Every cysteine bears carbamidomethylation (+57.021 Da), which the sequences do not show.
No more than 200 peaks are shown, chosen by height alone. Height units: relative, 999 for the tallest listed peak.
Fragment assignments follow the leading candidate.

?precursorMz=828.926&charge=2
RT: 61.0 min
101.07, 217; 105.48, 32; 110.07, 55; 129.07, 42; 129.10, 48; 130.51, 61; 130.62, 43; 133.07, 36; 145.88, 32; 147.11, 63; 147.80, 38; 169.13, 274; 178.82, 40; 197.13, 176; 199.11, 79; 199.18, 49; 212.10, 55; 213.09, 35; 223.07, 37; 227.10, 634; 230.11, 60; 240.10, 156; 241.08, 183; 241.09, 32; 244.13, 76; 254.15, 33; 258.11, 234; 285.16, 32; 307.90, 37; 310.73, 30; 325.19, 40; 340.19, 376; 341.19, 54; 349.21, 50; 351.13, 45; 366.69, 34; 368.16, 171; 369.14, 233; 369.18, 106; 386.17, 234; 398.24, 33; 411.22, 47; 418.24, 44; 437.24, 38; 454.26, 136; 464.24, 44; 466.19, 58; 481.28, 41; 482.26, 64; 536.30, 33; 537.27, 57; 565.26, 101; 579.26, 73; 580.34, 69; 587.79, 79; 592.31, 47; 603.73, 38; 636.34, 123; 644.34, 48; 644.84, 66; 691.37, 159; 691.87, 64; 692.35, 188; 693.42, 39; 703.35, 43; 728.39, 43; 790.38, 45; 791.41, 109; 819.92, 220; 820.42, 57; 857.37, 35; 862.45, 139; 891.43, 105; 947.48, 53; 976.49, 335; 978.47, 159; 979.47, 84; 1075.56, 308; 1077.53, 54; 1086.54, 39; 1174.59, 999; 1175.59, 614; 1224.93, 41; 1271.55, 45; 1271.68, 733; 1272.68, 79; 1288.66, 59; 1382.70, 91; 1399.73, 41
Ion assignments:
a_1: 101.07
y_1-H2O: 129.10
y_1: 147.11
internal PV-CO: 169.13
internal PV: 197.13
a_2: 230.11
b_2-H2O: 240.10
b_2-NH3: 241.08
b_2: 258.11
internal VNA: 285.16
internal QPV: 325.19
y_3: 349.21
b_3-H2O: 368.16
b_3-NH3: 369.14
b_3: 386.17
internal NAVI: 398.24
y_4: 464.24
b_4-NH3: 466.19
internal PVVNA: 481.28
b_5-NH3: 565.26
y_5: 579.26
internal PVVNAV: 580.34
y_12++: 636.34
y_13-H2O++: 691.37
y_13-H2O++ isotope: 691.87
y_6: 692.35
y_7: 791.41
p-H2O++: 819.92
p-H2O++ isotope: 820.42
y_8: 862.45
b_9-H2O: 947.48
y_9: 976.49
y_10: 1075.56
y_12: 1271.68
y_12 isotope: 1272.68
y_13-NH3: 1382.70
y_13: 1399.73
Hits: {"QEQPVVNAVIDDTTK": "99%"}
Formula: C70H117N19O27
Calculated monoisotopic mass: 1655.8366 Da
Backbone bonds with an ion: 11 of 14
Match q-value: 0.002
Measured neutral mass: 1655.837 Da
Specificity: one end was not made by the enzyme

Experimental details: The sample originates from Sus scrofa domesticus. The sample: material: cerebellar synaptosome AMPA receptor complexes; treatment: GluA4 nanobody (Nb74) pull-down. The protease here was trypsin. Recorded with HCD fragmentation (instrument: Q Exactive Plus).